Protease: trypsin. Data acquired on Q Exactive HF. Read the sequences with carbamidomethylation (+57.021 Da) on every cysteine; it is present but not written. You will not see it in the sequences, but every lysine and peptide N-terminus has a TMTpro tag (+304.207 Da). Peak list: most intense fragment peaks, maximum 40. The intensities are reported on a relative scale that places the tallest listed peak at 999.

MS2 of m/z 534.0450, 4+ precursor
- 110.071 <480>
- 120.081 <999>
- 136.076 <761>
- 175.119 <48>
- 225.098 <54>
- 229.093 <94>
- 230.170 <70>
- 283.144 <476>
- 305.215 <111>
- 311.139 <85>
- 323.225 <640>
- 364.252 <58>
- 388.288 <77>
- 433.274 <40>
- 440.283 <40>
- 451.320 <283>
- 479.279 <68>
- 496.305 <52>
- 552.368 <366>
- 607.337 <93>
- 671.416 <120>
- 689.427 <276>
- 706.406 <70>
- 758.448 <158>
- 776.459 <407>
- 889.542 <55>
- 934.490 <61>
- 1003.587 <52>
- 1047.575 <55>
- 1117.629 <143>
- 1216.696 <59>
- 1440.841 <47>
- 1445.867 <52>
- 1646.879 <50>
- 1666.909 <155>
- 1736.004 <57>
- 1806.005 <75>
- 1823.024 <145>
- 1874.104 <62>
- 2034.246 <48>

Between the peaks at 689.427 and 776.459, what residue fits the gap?
The step is 87.032; serine (S) has residue mass 87.032 and matches it.

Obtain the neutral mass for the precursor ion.
(m/z − 1.00728) × 4 = 2132.151 Da.

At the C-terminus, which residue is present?
K (lysine).

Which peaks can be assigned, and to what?
110.071 [imm. H], 120.081 [imm. F], 136.076 [imm. Y], 225.098 [internal SH], 229.093 [internal NN], 305.215 [tag ion], 451.320 [y1], 552.368 [y2], 671.416 [y3-H2O], 689.427 [y3], 758.448 [y4-H2O], 776.459 [y4], 889.542 [y5], 1003.587 [y6], 1117.629 [y7], 1216.696 [y8]

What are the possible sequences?
FYSSQVNNISHTK - firm, 99%

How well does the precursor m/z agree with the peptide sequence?
Theoretical m/z 534.0451; mass error -0.1 ppm.

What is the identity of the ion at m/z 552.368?
What appears at m/z 552.368 is y2, namely the last 2 residues (TK), charge 1+.

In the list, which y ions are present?
y1, y2, y3, y4, y5, y6, y7 and y8.